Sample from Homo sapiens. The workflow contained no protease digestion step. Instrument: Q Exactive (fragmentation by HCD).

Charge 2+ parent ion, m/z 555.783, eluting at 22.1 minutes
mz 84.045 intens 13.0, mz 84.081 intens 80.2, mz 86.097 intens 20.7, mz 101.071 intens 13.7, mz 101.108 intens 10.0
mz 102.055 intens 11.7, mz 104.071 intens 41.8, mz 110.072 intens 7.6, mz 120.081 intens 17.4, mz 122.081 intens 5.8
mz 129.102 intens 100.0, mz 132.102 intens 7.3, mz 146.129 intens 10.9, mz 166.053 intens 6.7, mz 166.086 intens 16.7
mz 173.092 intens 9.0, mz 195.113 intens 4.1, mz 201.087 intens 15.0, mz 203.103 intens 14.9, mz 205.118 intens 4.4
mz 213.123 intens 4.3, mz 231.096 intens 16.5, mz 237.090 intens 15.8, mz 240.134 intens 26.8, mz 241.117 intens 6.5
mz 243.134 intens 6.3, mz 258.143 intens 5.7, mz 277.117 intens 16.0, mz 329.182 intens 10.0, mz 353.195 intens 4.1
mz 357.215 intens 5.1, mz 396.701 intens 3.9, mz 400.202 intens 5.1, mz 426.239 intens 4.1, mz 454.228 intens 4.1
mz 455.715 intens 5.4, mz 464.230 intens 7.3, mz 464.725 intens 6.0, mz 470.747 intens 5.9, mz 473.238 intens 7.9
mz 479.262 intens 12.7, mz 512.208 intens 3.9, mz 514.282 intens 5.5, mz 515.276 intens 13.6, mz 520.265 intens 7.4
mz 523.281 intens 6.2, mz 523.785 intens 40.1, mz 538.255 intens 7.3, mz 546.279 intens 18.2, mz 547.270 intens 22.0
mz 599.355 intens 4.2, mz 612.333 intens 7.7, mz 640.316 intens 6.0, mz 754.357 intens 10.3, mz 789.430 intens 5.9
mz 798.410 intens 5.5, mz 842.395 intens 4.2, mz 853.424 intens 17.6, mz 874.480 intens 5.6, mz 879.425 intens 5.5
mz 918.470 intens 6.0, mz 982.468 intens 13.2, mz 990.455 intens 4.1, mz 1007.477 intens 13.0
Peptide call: KEVNKFQM[Oxidation]A
Estimated confidence: 0.99
Mods: oxidation on M8
Share of listed intensity explained: 42%
Cleavages seen: 6 of 8
Measured neutral mass: 1109.551 Da
Annotated peaks:
K-NH3 immonium: 84.081
p-CH4SO²⁺: 523.785
b2-H2O: 240.134
p-NH3²⁺: 547.270
y7: 853.424
F immonium: 120.081
y2: 237.090
Q immonium: 101.071
y8: 982.468
E-H2O immonium: 84.045
E immonium: 102.055
y6: 754.357
a1: 101.108
y2-CH4SO: 173.092
b2-NH3: 241.117
y8-CH4SO: 918.470
y5: 640.316
y7-CH4SO: 789.430
b2: 258.143
b7: 874.480
b3: 357.215
b5: 599.355
b4-NH3: 454.228